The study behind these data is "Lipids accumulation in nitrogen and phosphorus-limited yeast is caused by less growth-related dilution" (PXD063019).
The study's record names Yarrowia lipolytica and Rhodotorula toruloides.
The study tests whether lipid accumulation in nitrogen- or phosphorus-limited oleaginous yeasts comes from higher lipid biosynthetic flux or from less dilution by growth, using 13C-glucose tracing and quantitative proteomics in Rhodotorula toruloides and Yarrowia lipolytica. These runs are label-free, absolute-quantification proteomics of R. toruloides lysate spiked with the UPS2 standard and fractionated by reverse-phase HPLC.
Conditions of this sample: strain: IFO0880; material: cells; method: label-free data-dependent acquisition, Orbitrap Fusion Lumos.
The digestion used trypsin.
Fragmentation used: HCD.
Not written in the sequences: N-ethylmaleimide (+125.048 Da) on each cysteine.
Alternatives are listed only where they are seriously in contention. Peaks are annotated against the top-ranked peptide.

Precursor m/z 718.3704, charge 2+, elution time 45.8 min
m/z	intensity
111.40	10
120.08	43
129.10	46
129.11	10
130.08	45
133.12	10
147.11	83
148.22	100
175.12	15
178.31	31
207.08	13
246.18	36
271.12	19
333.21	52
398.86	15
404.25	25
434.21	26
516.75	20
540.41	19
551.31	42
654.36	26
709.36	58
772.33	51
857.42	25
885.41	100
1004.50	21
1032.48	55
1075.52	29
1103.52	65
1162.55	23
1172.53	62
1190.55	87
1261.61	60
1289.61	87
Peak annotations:
- b8, 885.41
- b12, 1289.61
- b11, 1190.55
- y1, 147.11
- b10, 1103.52
- a12, 1261.61
- precursor-H2O++, 709.36
- b9, 1032.48
- y3, 333.21
- b7, 772.33
- y1-H2O, 129.10
- y1-NH3, 130.08
- immonium F, 120.08
- y5, 551.31
- y2, 246.18
- a10, 1075.52
- b8-H2O++, 434.21
- a8, 857.42
- y4, 404.25
- a11, 1162.55
- b9++, 516.75
- b2-NH3, 271.12
Match: MRDNGPTIFASVK
Match probability: 99%
Elemental formula: C62H102N18O19S | Theoretical neutral mass: 1434.7289 Da | Precursor error: -1.9 ppm | Cleavages seen: 6 of 12 | Order not fixed by the main ion series: M1-T7